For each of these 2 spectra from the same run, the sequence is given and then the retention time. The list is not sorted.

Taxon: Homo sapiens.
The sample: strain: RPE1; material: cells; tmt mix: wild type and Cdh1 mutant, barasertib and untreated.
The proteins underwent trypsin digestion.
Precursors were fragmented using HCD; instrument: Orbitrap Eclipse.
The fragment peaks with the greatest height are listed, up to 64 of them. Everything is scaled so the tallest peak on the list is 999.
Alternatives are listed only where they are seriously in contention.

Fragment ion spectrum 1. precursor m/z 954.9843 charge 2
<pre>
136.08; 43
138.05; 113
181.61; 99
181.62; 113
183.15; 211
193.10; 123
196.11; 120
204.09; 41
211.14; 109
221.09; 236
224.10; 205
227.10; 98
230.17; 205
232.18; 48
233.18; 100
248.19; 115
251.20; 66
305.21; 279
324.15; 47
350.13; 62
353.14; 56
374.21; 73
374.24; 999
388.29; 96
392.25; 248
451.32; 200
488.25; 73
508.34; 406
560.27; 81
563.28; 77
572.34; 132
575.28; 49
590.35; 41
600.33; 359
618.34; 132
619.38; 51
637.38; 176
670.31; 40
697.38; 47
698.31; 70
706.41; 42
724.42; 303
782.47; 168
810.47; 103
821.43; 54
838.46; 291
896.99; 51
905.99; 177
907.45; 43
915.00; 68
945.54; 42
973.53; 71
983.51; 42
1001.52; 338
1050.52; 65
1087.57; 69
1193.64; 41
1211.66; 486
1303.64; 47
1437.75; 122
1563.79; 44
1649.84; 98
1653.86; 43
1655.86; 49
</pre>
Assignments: 451.32 -> y1 +K[+304.2071], 508.34 -> y2 +G, 637.38 -> y3 +E, 724.42 -> y4 +S, 838.46 -> y5 +N, 1001.52 -> y6 +Y, 1211.66 -> y8 +PI, 1437.75 -> y10 +PE, 698.31 -> b3 +[+304.2071]-S[+79.9663]PE, 619.38 -> y3-H2O, 706.41 -> y4-H2O, 821.43 -> y5-NH3, 983.51 -> y6-H2O, 1193.64 -> y8-H2O, 600.33 -> b3-H3PO4, 697.38 -> b4-H3PO4, 810.47 -> b5-H3PO4, 973.53 -> b6-H3PO4, 1087.57 -> b7-H3PO4, 1303.64 -> b9-H3PO4, 670.31 -> a3, 905.99 -> parent-H3PO4++, 183.15 -> int PI-CO, 211.14 -> int PI, 227.10 -> int PE, 324.15 -> int PEP, 374.21 -> int PIY, 488.25 -> int PIYN, 575.28 -> int PIYNS, 136.08 -> immonium Y, 305.21 -> whole tag
Interpretation: [+304.2071]-S[+79.9663]PEPIYNSEGK[+304.2071] [confident]
Retention time: 30.2 min

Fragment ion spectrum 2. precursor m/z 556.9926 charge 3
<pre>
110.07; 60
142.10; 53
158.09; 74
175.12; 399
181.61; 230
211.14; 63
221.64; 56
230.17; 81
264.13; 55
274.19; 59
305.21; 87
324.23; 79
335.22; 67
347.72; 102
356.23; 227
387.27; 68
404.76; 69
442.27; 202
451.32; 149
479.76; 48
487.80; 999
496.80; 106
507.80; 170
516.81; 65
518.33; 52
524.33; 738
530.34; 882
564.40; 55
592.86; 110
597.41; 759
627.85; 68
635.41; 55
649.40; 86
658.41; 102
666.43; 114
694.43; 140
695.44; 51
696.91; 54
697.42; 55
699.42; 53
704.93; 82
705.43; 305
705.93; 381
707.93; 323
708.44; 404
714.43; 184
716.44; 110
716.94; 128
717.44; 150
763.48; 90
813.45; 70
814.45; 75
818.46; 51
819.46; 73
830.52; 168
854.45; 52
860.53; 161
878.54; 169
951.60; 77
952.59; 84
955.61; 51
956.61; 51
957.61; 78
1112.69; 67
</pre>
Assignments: 175.12 -> y1 +R, 274.19 -> y2 +V, 387.27 -> y3 +L, 597.41 -> y5 +PL, 479.76 -> y8++ +PPS[+79.9663], 442.27 -> b1 +[+304.2071]-H, 221.64 -> b1++, 356.23 -> b3++ +LR, 404.76 -> b4++ +P, 158.09 -> y1-NH3, 666.43 -> y6-H3PO4, 763.48 -> y7-H3PO4, 860.53 -> y8-H3PO4, 694.43 -> b3-NH3, 347.72 -> b3-NH3++, 487.80 -> b6-H3PO4++, 592.86 -> b8-H3PO4++, 649.40 -> b9-H3PO4++, 524.33 -> parent-H3PO4+++, 211.14 -> int PL, 324.23 -> int PLL, 110.07 -> immonium H, 305.21 -> whole tag
Interpretation: [+304.2071]-HLRPPS[+79.9663]PLLVR [confident]
Retention time: 40.1 min